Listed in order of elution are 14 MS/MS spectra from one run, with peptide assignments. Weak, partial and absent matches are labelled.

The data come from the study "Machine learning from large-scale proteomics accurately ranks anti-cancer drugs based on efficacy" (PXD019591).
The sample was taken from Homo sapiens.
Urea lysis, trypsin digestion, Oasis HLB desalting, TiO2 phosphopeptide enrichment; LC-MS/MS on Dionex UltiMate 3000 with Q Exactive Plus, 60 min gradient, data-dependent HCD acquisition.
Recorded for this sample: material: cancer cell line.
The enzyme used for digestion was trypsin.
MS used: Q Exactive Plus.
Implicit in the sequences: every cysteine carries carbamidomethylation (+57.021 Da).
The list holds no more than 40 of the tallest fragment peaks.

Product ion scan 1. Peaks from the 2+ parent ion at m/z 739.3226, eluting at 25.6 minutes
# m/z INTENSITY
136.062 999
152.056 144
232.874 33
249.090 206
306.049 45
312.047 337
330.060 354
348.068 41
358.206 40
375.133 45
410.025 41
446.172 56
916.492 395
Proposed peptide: M[Oxidation]TGSAPPPS[Phospho]PTPNK, probability 0.35; or M[Oxidation]TGSAPPPSPT[Phospho]PNK, probability 0.25
Too few site-determining ions to place the modification firmly.
Annotated peaks, taking the likeliest candidate: b2 (249.090); y3 (358.206); b4-H2O (375.133); b5-H2O (446.172); y9-H3PO4 (916.492)

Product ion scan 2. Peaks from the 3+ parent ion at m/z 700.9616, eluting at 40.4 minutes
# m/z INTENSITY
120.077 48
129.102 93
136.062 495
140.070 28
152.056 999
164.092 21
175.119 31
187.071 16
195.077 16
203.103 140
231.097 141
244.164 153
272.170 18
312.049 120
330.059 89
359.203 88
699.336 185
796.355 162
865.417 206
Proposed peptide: no peptide assigned

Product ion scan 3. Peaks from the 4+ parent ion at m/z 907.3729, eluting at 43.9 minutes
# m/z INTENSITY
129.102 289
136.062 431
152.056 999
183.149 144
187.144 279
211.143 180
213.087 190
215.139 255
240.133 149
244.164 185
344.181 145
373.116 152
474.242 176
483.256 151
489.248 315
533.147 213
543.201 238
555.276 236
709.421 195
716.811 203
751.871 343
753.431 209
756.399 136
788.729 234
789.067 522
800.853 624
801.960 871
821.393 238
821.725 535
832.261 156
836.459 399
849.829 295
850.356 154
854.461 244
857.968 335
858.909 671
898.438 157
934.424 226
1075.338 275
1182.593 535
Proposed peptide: TLETQPLAPDCCPSDQDPAPAHPS[Phospho]PHAS[Phospho]PMNK, probability 0.60
Annotated peaks: y1-H2O (129.102); a2 (187.144); b2 (215.139); int APA (240.133); b3 (344.181); int PDC (373.116); int PAPAH (474.242); y4 (489.248); int PDCC (533.147); int PSDQD (543.201); b5-H2O (555.276); y13-H3PO4(2+) (716.811); y15-H3PO4(2+) (800.853); b8-H2O (836.459); b8 (854.461)

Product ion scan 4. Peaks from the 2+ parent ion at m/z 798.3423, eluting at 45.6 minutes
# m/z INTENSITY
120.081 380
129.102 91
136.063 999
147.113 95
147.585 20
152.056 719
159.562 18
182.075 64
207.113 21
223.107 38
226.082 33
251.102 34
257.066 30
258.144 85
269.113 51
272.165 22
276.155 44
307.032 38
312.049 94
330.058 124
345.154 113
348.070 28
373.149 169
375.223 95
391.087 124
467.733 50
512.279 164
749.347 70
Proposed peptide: [Gln->pyro-Glu]-QNFSSQS[Phospho]LEHVEK, probability 0.45; or [Gln->pyro-Glu]-QNFSS[Phospho]QSLEHVEK, probability 0.30; or [Gln->pyro-Glu]-QNFS[Phospho]SQSLEHVEK, probability 0.20
Too few site-determining ions to place the modification firmly.
From protein: DNA excision repair protein ERCC-6-like (ERCC6L, Q2NKX8)
Annotated peaks, taking the likeliest candidate: immonium F (120.081); y1-H2O (129.102); y1 (147.113); b2 (226.082); y2-H2O (258.144); y2 (276.155); a3 (345.154); b3 (373.149); y3 (375.223); y4 (512.279); precursor-H3PO4(2+) (749.347)

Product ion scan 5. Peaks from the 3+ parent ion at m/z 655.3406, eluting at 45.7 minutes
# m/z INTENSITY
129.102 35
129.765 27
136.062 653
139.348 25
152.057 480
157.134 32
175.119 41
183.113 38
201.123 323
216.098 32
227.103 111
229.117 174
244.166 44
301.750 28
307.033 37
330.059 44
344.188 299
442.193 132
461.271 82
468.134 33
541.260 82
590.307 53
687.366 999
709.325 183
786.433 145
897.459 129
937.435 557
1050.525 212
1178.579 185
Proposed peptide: none found

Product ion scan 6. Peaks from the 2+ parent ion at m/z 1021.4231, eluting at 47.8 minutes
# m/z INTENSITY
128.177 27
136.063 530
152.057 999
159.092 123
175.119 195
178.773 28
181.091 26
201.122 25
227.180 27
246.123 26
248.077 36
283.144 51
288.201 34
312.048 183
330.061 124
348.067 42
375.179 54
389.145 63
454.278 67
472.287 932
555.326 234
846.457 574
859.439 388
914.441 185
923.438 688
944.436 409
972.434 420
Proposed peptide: LSSWDQAET[Phospho]PGHT[Phospho]PSLR, probability 0.75; or LSS[Phospho]WDQAETPGHT[Phospho]PSLR, probability 0.10
Too few site-determining ions to place the modification firmly.
From protein: Splicing factor 3B subunit 1 (SF3B1, O75533)
Annotated peaks, taking the likeliest candidate: immonium W (159.092); y1 (175.119); b2 (201.122); y2 (288.201); int SWD (389.145); y4-H2O (454.278); y4 (472.287); y5-H3PO4 (555.326); y8-H3PO4 (846.457); y8 (944.436); precursor-H3PO4(2+) (972.434)

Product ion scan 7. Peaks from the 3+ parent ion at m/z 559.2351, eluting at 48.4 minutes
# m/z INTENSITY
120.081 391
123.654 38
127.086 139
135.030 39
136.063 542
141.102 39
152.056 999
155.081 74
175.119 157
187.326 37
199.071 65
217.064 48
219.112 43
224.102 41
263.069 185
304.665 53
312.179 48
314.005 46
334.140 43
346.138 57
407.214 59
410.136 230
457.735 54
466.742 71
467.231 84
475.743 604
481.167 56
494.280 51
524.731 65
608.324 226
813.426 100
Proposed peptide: M[Oxidation]DFAFPGSTNS[Phospho]LHR, probability 0.98
PTMs: oxidation on M1 and phosphorylation on S11 | Precursor error: -1.6 ppm | Bonds covered: 6 of 13 | From protein: Integrin beta-4 (ITGB4, P16144)
Annotated peaks: immonium F (120.081); int PG-CO (127.086); int PG (155.081); y1 (175.119); b2-CH4SO (199.071); int FA (219.112); b2 (263.069); y5-H3PO4(2+) (304.665); y2 (312.179); int DFA (334.140); b3-CH4SO (346.138); b3 (410.136); y9-H3PO4(2+) (475.743); b4 (481.167); y4-H3PO4 (494.280); y9(2+) (524.731); y5-H3PO4 (608.324)

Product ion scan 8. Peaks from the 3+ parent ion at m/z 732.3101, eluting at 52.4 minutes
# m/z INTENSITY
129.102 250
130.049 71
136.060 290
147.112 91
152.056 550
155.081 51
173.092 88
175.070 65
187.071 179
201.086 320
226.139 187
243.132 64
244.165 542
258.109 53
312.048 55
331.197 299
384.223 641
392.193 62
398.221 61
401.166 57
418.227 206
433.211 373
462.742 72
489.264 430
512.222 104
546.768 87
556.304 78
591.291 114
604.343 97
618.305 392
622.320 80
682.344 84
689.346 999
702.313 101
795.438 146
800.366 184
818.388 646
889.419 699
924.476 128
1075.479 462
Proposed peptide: SSKAS[Phospho]LGS[Phospho]LEGEAEAEASSPK, probability 0.65; or SS[Phospho]KASLGS[Phospho]LEGEAEAEASSPK, probability 0.10; or S[Phospho]SKASLGS[Phospho]LEGEAEAEASSPK, probability 0.10
Too few site-determining ions to place the modification firmly.
From protein: Neuroblast differentiation-associated protein AHNAK (AHNAK, Q09666)
Annotated peaks, taking the likeliest candidate: y1-H2O (129.102); y1 (147.112); int EA-CO (173.092); b2 (175.070); int EG (187.071); int EA (201.086); int LE (243.132); y2 (244.165); int GEA (258.109); y3 (331.197); int EAEA (401.166); y4 (418.227); y5 (489.264); b6-H3PO4 (556.304); y6 (618.305); y7 (689.346); y8-H2O (800.366); y8 (818.388); y9 (889.419); y11 (1075.479)

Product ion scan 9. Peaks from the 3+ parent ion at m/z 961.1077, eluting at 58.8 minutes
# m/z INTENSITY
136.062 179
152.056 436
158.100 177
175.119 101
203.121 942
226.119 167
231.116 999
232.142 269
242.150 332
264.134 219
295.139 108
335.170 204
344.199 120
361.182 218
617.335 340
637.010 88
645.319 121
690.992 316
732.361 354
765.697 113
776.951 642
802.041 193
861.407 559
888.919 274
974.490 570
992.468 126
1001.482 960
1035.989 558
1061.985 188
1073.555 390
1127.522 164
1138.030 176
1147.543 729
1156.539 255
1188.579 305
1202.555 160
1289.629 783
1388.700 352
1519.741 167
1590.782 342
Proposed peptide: MVIQGPSS[Phospho]PQGEAMVTDVLEDQKEGR, probability 0.98
PTMs: phosphorylation on S8 | Precursor error: -0.8 ppm | Bonds covered: 17 of 25 | From protein: TP53-binding protein 1 (TP53BP1, Q12888)
Annotated peaks: y1 (175.119); a2 (203.121); int PQ (226.119); b2 (231.116); y2 (232.142); int IQ (242.150); b3 (344.199); y3 (361.182); y5 (617.335); y11(2+) (645.319); y6 (732.361); y7 (861.407); y16(2+) (888.919); y8 (974.490); y18-H2O(2+) (992.468); y18(2+) (1001.482); y19-H3PO4(2+) (1035.989); y9 (1073.555); y22-H3PO4(2+) (1156.539); y10 (1188.579); y11 (1289.629); y12 (1388.700); y13 (1519.741); y14 (1590.782)

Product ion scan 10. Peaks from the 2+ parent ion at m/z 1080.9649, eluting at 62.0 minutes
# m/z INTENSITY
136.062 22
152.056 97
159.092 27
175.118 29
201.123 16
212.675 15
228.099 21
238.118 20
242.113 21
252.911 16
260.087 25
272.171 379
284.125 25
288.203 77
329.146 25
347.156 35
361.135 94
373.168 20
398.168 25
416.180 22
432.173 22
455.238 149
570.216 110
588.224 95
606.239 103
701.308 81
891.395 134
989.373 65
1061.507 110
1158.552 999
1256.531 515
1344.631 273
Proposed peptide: SSATSGDIWPGLSAYDNS[Phospho]PR, probability 0.90
PTMs: phosphorylation on S18 | Precursor error: -0.4 ppm | Bonds covered: 6 of 19 | From protein: Bcl-2-associated transcription factor 1 (BCLAF1, Q9NYF8)
Annotated peaks: immonium W (159.092); y1 (175.118); int LS (201.123); b3-H2O (228.099); int SGD (260.087); y2 (272.171); b4-H2O (329.146); b4 (347.156); int TSGD (361.135); b5-H2O (416.180); y4-H3PO4 (455.238); b7-H2O (588.224); b7 (606.239); b8-H2O (701.308); y8-H3PO4 (891.395); y8 (989.373); y10-H3PO4 (1061.507); y11-H3PO4 (1158.552); y11 (1256.531); y12-H3PO4 (1344.631)

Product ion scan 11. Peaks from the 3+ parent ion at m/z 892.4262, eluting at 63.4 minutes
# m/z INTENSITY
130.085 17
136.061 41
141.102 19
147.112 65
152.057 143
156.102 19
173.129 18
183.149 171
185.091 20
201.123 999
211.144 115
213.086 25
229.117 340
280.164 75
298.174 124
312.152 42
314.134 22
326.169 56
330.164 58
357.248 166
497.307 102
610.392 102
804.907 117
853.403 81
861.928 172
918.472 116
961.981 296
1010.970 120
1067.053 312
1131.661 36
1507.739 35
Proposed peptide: DITDPLSLNTCTDEGHVVLAS[Phospho]PLK, probability 0.99
PTMs: phosphorylation on S21 | Precursor error: +0.2 ppm | Bonds covered: 5 of 23 | From protein: 7SK snRNA methylphosphate capping enzyme (MEPCE, Q7L2J0)
Annotated peaks: y1-NH3 (130.085); y1 (147.112); int PL-CO (183.149); int DP-CO (185.091); a2 (201.123); int PL (211.144); int DP (213.086); b2 (229.117); int PLS-H2O (280.164); int PLS (298.174); b3-H2O (312.152); int TDP (314.134); int DPL (326.169); b3 (330.164); y3 (357.248); y5-H3PO4 (497.307); y6-H3PO4 (610.392); y15-H3PO4(2+) (804.907); y16-H3PO4(2+) (861.928); y17-H3PO4(2+) (918.472); y18-H3PO4(2+) (961.981); y18(2+) (1010.970); y20-H3PO4(2+) (1067.053); y14-H3PO4 (1507.739)

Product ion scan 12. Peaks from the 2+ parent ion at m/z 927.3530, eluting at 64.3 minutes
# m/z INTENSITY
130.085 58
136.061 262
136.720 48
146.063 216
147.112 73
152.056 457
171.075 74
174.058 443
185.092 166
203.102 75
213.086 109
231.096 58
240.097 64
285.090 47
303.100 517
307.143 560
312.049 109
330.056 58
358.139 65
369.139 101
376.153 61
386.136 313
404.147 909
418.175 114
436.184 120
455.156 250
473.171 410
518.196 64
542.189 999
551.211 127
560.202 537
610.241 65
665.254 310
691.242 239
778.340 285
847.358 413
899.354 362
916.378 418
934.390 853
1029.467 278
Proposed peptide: [Acetyl]-METSSMLSS[Phospho]LNDECK, probability 0.55; or [Acetyl]-METSSMLS[Phospho]SLNDECK, probability 0.40
Too few site-determining ions to place the modification firmly.
From protein: Protein FAM83B (FAM83B, Q5T0W9)
Annotated peaks, taking the likeliest candidate: y1-NH3 (130.085); a1 (146.063); y1 (147.112); b1 (174.058); int ET-CO (203.102); int ET-H2O (213.086); int ET (231.096); b2-H2O (285.090); b2 (303.100); y2 (307.143); a3 (376.153); b3-H2O (386.136); b3 (404.147); y3-H2O (418.175); y3 (436.184); y7(2+) (473.171); y4 (551.211); b5-H2O (560.202); y5 (665.254); b6-H2O (691.242); y6 (778.340); y7-H3PO4 (847.358); y8-H3PO4 (934.390)

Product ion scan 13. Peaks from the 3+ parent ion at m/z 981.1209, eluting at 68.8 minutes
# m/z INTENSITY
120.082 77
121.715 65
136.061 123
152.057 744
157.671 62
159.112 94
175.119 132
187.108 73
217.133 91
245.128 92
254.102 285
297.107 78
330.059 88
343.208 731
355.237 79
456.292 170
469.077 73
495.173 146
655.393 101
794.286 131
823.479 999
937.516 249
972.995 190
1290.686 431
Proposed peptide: SVTDYDFAPFLNNS[Phospho]PQQNPAAQIPAR, probability 0.75; or SVTDY[Phospho]DFAPFLNNSPQQNPAAQIPAR, probability 0.05; or SVT[Phospho]DYDFAPFLNNSPQQNPAAQIPAR, probability 0.05
Too few site-determining ions to place the modification firmly.
From protein: Unconventional myosin-VI (MYO6, Q9UM54)
Annotated peaks, taking the likeliest candidate: immonium F (120.082); a2 (159.112); y1 (175.119); b2 (187.108); int PF-CO (217.133); int PF (245.128); y3 (343.208); y4 (456.292); int TDYD (495.173); y6 (655.393); y8 (823.479); y9 (937.516); y18-H3PO4(2+) (972.995); y12 (1290.686)

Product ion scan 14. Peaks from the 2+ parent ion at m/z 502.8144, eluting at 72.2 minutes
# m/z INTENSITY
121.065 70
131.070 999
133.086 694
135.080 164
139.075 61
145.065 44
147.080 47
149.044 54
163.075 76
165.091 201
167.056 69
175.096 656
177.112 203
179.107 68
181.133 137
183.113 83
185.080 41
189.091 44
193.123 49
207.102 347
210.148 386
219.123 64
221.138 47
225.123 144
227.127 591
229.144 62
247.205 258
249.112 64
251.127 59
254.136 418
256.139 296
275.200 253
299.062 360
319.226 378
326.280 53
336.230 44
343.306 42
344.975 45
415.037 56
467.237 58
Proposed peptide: no confident match